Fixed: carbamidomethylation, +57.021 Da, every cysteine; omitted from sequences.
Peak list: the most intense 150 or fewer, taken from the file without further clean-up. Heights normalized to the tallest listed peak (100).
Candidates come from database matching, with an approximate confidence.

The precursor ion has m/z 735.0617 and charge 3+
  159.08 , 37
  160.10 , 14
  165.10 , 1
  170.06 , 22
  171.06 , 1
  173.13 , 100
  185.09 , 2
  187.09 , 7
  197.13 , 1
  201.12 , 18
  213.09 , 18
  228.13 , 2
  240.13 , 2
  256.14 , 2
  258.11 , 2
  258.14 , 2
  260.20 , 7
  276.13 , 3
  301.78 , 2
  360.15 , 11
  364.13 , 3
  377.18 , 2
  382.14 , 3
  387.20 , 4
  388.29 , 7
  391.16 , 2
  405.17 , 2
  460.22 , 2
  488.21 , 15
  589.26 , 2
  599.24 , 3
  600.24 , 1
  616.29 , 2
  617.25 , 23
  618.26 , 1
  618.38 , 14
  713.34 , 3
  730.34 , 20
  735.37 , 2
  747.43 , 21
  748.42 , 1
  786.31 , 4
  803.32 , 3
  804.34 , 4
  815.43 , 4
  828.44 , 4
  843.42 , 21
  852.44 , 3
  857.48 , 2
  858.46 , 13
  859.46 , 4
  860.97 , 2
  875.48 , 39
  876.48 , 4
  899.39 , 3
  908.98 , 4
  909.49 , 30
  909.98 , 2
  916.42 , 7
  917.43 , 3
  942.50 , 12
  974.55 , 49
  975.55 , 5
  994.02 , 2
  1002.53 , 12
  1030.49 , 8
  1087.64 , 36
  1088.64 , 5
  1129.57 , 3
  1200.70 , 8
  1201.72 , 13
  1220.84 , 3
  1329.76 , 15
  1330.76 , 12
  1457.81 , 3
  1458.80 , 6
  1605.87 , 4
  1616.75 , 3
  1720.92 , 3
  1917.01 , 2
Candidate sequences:
- SIWPDFQELLVQETEKLK, probability 0.99
Mods: none; Elemental formula: C102H159N23O31; Precursor mass error: +2.7 ppm; Share of listed intensity explained: 62%; Source protein: Multifunctional fusion protein (SMACR_02805, A0A8S9A1V2); Location: 391-408; Species: Sordaria macrospora; Stretches of unproven order: S1-I2, P4-F6, E8-L9, T14-E15, L17-K18
Ions assigned: 260.20 is y(2); 388.29 is y(3); 618.38 is y(5); 747.43 is y(6); 875.48 is y(7); 974.55 is y(8); 1087.64 is y(9); 1329.76 is y(11); 1457.81 is y(12); 908.98 is y(15)²⁺; 201.12 is b(2); 387.20 is b(3); 857.48 is y(7)-H2O; 858.46 is y(7)-NH3; 173.13 is a(2); 185.09 is int(PD-CO); 213.09 is int(PD); 228.13 is int(VQ); 240.13 is int(EK-H2O); 258.11 is int(QE); 258.14 is int(EK); 276.13 is int(FQ); 360.15 is int(PDF); 405.17 is int(FQE); 488.21 is int(PDFQ); 617.25 is int(PDFQE); 730.34 is int(PDFQEL); 618.26 is int(PDFQE) iso1; 876.48 is y(7) iso1; 975.55 is y(8) iso1; 1088.64 is y(9) iso1; 1330.76 is y(11) iso1

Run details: Material from Sordaria macrospora was analysed. The sample: strain: R19027 (wild type); genotype: wild type; genome: PRJNA391581; material: mycelium; time: 7 days; medium: BMM liquid medium; method: trypsin digestion, pH 8. The sample was digested using trypsin.